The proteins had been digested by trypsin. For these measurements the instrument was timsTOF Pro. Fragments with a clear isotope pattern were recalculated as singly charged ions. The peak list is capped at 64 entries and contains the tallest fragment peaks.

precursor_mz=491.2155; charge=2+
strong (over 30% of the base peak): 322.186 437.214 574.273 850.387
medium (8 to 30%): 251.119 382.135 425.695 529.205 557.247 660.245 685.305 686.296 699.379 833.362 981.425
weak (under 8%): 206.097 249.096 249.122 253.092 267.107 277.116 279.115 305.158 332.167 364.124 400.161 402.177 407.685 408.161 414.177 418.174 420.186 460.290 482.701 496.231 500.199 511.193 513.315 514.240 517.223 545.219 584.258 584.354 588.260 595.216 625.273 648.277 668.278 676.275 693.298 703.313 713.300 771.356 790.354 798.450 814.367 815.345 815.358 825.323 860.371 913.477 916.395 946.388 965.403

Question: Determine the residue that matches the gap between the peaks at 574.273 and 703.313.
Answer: The gap equals 129.040 and corresponds to glutamate (E), which has a residue mass of 129.043.

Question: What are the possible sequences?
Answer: MFEHDFR
Certainty: 99%

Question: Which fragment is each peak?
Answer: 249.096 is EH-H2O internal | 249.122 is FE-CO internal | 251.119 is a2 | 253.092 is HD internal | 267.107 is EH internal | 277.116 is FE internal | 279.115 is b2 | 305.158 is y2-NH3 | 322.186 is y2 | 364.124 is EHD-H2O internal | 382.135 is EHD internal | 400.161 is HDF internal | 408.161 is b3 | 414.177 is FEH internal | 420.186 is y3-NH3 | 425.695 is y6^2 | 437.214 is y3 | 482.701 is precursor-NH3^2 | 517.223 is a4 | 529.205 is FEHD internal | 545.219 is b4 | 557.247 is y4-NH3 | 574.273 is y4 | 660.245 is b5 | 685.305 is y5-H2O | 686.296 is y5-NH3 | 703.313 is y5 | 833.362 is y6-NH3 | 850.387 is y6 | 981.425 is precursor

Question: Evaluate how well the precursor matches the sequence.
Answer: m/z calculated: 491.2160. Resulting error: -1.0 ppm.

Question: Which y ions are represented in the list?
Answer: y2, y3, y4, y5 and y6.